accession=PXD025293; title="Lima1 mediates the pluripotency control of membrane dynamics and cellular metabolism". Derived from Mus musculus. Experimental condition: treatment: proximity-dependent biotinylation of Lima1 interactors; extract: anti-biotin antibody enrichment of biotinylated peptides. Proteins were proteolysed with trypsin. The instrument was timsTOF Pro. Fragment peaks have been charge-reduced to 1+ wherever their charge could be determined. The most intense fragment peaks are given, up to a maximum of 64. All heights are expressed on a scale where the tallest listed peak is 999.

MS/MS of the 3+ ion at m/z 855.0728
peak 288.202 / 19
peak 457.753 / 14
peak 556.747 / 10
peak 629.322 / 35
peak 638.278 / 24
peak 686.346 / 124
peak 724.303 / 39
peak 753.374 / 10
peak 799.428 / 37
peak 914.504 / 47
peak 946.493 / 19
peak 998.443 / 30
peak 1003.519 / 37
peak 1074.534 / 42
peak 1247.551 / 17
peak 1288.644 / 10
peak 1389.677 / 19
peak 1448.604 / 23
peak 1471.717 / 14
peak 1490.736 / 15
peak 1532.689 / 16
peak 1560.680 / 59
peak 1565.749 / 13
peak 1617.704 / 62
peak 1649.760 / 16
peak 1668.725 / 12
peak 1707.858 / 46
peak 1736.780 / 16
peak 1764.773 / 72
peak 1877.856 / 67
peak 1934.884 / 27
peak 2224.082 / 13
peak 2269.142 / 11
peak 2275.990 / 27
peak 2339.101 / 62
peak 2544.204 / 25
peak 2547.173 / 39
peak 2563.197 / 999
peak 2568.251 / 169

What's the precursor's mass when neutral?
2562.197 Da, from (m/z − 1.00728) × 3.

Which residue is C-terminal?
That is arginine (R).

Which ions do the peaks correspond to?
288.202,y2+
629.322,y5+
686.346,y6+
799.428,y7+
946.493,y8+
1003.519,y9+
1288.644,y12+
1565.749,y14+
2224.082,y19+
2339.101,y20+
998.443,b8+
556.747,b9++
638.278,b10++
724.303,b12++
1560.680,b13+
1617.704,b14+
1764.773,b15+
1877.856,b16+
1934.884,b17+
2275.990,b20+
1532.689,a13+
1736.780,a15+
2563.197,parent+

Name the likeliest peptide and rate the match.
{"SHDFNFHINYGDLGFLGPEDLR": "99%"}

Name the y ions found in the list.
y2, y5, y6, y7, y8, y9, y12, y14, y19 and y20.

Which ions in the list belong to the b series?
b8, b9, b10, b12, b13, b14, b15, b16, b17 and b20.